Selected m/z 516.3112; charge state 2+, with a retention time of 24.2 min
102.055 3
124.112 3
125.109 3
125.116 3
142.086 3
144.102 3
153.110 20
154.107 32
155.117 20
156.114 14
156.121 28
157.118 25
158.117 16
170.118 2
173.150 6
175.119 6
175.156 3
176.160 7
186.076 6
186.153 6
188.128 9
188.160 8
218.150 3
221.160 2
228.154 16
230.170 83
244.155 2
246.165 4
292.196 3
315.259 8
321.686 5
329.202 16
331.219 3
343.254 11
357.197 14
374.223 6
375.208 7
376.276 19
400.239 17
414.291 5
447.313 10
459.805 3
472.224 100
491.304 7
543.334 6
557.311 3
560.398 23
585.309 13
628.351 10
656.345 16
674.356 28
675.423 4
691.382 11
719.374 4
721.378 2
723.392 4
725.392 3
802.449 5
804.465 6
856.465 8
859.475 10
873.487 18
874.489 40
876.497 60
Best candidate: [Acetyl]-MGQLIAK[TMT6plex], fair
Neutral mass: 1030.608 Da
Annotation: 472.22 is b4+, 230.17 is cleaved tag, 560.40 is y3+, 376.28 is y1+, 656.35 is b6+, 585.31 is b5+, 628.35 is a6+, 447.31 is y2+, 557.31 is a5+

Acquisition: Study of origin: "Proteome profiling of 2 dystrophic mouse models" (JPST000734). Organism: Mus musculus. Protease used: trypsin. Fragment spectra were generated by HCD and measured on Q Exactive.